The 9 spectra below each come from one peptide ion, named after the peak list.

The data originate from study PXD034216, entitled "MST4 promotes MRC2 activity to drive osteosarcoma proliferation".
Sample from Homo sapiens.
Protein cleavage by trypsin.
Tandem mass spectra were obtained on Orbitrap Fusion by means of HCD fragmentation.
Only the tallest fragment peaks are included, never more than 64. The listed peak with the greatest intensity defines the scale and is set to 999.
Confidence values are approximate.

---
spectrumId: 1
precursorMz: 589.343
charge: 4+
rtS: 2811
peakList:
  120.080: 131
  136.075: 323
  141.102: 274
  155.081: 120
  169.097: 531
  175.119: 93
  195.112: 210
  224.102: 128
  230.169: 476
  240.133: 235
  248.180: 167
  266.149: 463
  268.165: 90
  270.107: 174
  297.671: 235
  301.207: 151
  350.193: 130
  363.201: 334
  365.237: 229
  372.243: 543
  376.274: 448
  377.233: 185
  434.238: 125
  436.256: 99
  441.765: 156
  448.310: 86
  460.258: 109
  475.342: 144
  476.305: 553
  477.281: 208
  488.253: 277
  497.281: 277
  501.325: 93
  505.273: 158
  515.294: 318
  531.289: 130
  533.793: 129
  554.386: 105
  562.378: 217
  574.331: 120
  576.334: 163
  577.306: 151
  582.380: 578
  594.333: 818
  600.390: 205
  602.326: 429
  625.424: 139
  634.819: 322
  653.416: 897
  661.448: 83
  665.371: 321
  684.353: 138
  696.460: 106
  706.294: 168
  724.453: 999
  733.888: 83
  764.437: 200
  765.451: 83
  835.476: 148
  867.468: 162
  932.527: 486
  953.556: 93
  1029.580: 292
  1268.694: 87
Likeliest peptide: [TMT6plex]-AAPLAAPPPAPAAPPAVAPPAGPR, probability 99%
Ions assigned:
141.102 internal AP-CO
155.081 internal GP
169.097 internal AP
175.119 y1
195.112 internal PP
230.169 cleaved tag
240.133 internal AAP
266.149 internal APP
268.165 internal PAV
297.671 y6^2
301.207 b1
363.201 internal APPP
372.243 b2
434.238 internal PPAPA
436.256 internal PPAVA
497.281 y5
505.273 internal PPAPAA
515.294 y11^2
531.289 internal PPPAPA
554.386 a4
577.306 y6-NH3
582.380 b4
594.333 y6
625.424 a5
653.416 b5
665.371 y7
696.460 a6
724.453 b6
764.437 y8
835.476 y9
932.527 y10
1029.580 y11

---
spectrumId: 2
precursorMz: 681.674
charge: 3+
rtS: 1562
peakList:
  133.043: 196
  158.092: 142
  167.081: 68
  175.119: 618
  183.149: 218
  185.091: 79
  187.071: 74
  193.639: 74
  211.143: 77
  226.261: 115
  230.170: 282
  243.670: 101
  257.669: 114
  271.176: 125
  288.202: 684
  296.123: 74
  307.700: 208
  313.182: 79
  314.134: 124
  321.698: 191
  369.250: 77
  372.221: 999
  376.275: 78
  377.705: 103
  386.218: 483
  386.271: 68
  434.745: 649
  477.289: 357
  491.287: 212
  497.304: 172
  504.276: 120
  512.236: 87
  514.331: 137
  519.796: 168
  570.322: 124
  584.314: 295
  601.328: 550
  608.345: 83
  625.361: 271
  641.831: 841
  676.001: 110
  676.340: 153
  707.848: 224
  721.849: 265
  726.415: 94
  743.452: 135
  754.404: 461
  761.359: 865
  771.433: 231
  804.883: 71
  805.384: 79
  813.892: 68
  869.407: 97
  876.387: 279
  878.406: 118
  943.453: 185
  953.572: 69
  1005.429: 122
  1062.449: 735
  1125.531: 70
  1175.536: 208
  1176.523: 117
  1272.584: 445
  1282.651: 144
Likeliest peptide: [TMT6plex]-RQQEPLGEDC[Carbamidomethyl]PSELR, probability 99%
Ions assigned:
133.043 imm(C(cam))
158.092 y1-NH3
167.081 internal PS-H2O
175.119 y1
183.149 internal PL-CO
185.091 internal PS
187.071 internal GE
193.639 b1^2
211.143 internal PL
230.170 cleaved tag
257.669 b2^2
271.176 y2-NH3
288.202 y2
296.123 internal PSE-H2O
313.182 b3-NH3^2
314.134 internal PSE
321.698 b3^2
377.705 b4-NH3^2
386.218 b4^2
386.271 b1
434.745 b5^2
491.287 b6^2
497.304 b2-NH3
504.276 y4
512.236 internal PLGED
514.331 b2
519.796 b7^2
584.314 b8^2
601.328 y5
625.361 b3-NH3
641.831 b9^2
676.001 precursor-NH3^3
676.340 precursor-NH3^3 M+1
721.849 b10^2
754.404 b4-NH3
761.359 y6
771.433 b4
804.883 b12-H2O^2
805.384 b12-NH3^2
813.892 b12^2
869.407 b13-H2O^2
876.387 y7
878.406 b13^2
1005.429 y8
1062.449 y9
1175.536 y10
1272.584 y11
1282.651 b9

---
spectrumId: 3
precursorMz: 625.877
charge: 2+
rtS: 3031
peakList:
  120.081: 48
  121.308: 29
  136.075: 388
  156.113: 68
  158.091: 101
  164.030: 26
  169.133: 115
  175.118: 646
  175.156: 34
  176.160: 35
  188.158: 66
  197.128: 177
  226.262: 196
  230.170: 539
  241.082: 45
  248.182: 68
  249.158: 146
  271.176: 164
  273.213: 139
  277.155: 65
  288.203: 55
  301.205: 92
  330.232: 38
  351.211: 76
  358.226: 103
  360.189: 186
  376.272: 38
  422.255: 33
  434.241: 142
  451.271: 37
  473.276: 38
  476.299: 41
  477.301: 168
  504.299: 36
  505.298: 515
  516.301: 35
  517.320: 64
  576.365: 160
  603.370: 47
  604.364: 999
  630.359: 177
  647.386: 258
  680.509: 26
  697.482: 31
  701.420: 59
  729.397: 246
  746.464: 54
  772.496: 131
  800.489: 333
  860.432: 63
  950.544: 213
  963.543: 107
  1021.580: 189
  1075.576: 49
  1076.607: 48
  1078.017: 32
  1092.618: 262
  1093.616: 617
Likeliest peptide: [TMT6plex]-AGFVPVYLR, probability 99%
Ions assigned:
120.081 imm(F)
136.075 imm(Y)
158.091 y1-NH3
169.133 internal VP-CO
175.118 y1
197.128 internal VP
230.170 cleaved tag
249.158 internal YL-CO
271.176 y2-NH3
273.213 a1
277.155 internal YL
288.203 y2
301.205 b1
330.232 a2
358.226 b2
360.189 internal PVY
434.241 y3-NH3
451.271 y3
473.276 internal PVYL
477.301 a3
505.298 b3
604.364 b4
630.359 y5-NH3
647.386 y5
701.420 b5
746.464 y6
772.496 a6
800.489 b6
950.544 y8
963.543 b7

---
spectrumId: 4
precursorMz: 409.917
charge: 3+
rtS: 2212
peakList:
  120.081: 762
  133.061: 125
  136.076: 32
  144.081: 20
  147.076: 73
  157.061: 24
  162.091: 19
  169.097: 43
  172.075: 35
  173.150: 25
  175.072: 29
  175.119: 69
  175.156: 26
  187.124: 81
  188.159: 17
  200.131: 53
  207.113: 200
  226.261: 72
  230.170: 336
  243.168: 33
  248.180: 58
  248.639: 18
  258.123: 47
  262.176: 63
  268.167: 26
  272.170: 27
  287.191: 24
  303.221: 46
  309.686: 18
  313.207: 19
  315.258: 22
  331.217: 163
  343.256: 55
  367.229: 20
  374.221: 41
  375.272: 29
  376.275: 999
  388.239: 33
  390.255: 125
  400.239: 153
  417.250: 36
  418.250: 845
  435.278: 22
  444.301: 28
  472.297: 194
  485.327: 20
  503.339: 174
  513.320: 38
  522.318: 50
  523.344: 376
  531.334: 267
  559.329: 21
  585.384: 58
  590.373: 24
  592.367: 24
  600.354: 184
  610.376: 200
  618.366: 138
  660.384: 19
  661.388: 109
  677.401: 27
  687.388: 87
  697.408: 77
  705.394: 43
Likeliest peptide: [TMT6plex]-TSISSFK[TMT6plex], probability 98%
Ions assigned:
120.081 imm(F)
147.076 internal SS-CO
157.061 internal SS-H2O
175.072 internal SS
230.170 cleaved tag
262.176 y2^2
303.221 a1
331.217 b1
376.275 y1
390.255 a2
400.239 b2-H2O
418.250 b2
503.339 a3
513.320 b3-H2O
523.344 y2
531.334 b3
590.373 a4
592.367 y3-H2O
600.354 b4-H2O
610.376 y3
618.366 b4
677.401 a5
687.388 b5-H2O
697.408 y4
705.394 b5

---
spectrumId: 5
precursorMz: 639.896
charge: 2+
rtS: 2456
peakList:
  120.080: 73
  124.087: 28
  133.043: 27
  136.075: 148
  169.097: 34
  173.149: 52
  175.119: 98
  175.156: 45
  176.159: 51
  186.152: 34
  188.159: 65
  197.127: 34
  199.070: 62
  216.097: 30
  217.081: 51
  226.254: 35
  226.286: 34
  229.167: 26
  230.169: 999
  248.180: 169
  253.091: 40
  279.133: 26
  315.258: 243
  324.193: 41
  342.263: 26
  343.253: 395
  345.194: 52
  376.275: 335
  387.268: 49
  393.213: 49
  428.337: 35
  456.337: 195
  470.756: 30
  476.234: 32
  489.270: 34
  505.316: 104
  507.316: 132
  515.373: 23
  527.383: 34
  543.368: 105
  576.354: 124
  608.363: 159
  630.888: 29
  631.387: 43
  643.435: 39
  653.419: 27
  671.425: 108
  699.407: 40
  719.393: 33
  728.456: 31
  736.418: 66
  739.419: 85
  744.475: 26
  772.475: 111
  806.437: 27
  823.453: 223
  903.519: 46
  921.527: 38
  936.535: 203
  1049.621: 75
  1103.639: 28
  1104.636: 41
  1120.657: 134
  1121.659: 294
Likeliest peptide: [TMT6plex]-LLSQTMK[TMT6plex], probability 99%
Ions assigned:
216.097 internal SQ
230.169 cleaved tag
315.258 a1
343.253 b1
376.275 y1
428.337 a2
456.337 b2
507.316 y2
515.373 a3
543.368 b3
608.363 y3
630.888 precursor-H2O^2
631.387 precursor-NH3^2
643.435 a4
653.419 b4-H2O
671.425 b4
719.393 y4-NH3
736.418 y4
744.475 a5
772.475 b5
823.453 y5
903.519 b6
936.535 y6

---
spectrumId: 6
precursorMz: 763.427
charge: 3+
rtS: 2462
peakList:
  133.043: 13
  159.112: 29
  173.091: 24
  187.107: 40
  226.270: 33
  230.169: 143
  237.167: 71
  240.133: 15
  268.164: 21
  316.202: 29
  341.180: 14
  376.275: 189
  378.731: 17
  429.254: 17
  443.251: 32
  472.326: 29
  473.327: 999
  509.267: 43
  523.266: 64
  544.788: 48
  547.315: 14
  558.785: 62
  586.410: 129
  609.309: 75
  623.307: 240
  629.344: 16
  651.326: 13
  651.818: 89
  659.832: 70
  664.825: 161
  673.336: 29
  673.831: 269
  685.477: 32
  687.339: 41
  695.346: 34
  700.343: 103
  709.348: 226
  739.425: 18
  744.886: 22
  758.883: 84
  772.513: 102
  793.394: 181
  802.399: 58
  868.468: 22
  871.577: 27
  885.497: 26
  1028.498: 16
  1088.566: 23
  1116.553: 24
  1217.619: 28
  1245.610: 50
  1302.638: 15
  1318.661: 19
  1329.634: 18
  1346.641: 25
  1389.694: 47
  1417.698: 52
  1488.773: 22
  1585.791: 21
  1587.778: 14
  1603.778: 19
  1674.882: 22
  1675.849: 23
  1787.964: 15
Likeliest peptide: [TMT6plex]-IRQEEC[Carbamidomethyl]AETAVSVIPK[TMT6plex], probability 99%
Ions assigned:
133.043 imm(C(cam))
159.112 internal VS-CO
173.091 internal TA
187.107 internal VS
230.169 cleaved tag
237.167 y2^2
376.275 y1
378.731 b4^2
443.251 b5^2
473.327 y2
523.266 b6^2
558.785 b7^2
586.410 y3
623.307 b8^2
664.825 b9-H2O^2
673.831 b9^2
685.477 y4
700.343 b10-H2O^2
709.348 b10^2
739.425 b4-NH3
758.883 b11^2
772.513 y5
793.394 b12-H2O^2
802.399 b12^2
868.468 b5-NH3
871.577 y6
885.497 b5
1028.498 b6-NH3
1088.566 a7
1116.553 b7
1245.610 b8
1318.661 a9
1329.634 b9-NH3
1346.641 b9
1389.694 a10
1417.698 b10
1585.791 b12-H2O
1603.778 b12

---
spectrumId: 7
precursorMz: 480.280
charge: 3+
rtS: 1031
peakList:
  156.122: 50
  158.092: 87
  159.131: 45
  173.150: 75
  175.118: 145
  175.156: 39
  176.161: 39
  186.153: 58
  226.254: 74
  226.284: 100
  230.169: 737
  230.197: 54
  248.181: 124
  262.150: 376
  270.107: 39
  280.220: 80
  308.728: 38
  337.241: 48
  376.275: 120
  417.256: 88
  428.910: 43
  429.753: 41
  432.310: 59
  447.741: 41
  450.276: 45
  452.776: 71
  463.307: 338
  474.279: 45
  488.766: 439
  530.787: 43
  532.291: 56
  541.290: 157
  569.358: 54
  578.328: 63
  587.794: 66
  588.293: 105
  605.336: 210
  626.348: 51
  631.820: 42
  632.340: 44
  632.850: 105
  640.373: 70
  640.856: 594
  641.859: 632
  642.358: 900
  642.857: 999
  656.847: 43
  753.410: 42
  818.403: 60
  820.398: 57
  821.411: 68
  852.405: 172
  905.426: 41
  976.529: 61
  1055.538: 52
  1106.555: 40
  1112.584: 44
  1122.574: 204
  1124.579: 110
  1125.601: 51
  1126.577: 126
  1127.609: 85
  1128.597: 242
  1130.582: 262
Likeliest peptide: [TMT6plex]-K[TMT6plex]GGC[Carbamidomethyl]DSK[TMT6plex], probability 90%
Ions assigned:
230.169 cleaved tag
376.275 y1
463.307 y2
474.279 precursor-H2O^3
488.766 b5^2
578.328 y3
852.405 y6
976.529 b5

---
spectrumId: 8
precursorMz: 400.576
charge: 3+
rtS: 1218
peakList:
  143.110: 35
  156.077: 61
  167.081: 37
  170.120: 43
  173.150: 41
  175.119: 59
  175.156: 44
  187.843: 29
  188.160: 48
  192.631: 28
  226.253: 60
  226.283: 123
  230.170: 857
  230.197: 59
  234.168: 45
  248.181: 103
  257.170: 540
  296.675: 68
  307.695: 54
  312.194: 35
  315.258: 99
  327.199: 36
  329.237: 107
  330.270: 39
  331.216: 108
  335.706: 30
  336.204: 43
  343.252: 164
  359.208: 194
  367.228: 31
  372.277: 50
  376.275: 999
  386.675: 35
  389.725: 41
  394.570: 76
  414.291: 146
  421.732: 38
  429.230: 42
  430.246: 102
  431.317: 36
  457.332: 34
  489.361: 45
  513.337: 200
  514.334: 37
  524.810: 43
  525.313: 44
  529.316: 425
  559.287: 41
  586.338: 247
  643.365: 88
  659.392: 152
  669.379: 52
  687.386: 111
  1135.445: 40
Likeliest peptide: [TMT6plex]-IADGTHK[TMT6plex], probability 99%
Ions assigned:
230.170 cleaved tag
257.170 y2^2
307.695 y3^2
315.258 a1
327.199 y4-H2O^2
336.204 y4^2
343.252 b1
376.275 y1
394.570 precursor-H2O^3
414.291 b2
513.337 y2
529.316 b3
586.338 b4
659.392 a5
669.379 b5-H2O
687.386 b5

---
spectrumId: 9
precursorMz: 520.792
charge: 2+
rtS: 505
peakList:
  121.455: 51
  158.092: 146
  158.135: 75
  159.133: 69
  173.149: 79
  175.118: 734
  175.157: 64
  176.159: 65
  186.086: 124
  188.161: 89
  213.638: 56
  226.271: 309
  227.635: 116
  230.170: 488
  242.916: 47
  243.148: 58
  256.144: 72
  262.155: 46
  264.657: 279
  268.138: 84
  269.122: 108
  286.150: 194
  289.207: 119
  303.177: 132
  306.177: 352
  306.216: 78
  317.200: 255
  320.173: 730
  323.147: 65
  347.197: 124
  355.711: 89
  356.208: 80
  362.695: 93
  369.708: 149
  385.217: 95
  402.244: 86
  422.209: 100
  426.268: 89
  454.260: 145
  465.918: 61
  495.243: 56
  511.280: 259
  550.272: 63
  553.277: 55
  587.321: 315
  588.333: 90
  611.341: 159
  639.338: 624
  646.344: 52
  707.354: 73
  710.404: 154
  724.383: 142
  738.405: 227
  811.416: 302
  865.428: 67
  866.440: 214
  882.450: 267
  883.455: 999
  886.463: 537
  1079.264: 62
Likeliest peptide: [TMT6plex]-SHGQVQR, probability 99%
Ions assigned:
158.092 y1-NH3
175.118 y1
186.086 internal GQ
230.170 cleaved tag
286.150 y2-NH3
289.207 a1
303.177 y2
317.200 b1
320.173 b4^2
323.147 internal HGQ
362.695 y6^2
369.708 b5^2
385.217 y3-NH3
402.244 y3
426.268 a2
454.260 b2
511.280 b3
587.321 y5
611.341 a4
639.338 b4
707.354 y6-NH3
724.383 y6
738.405 b5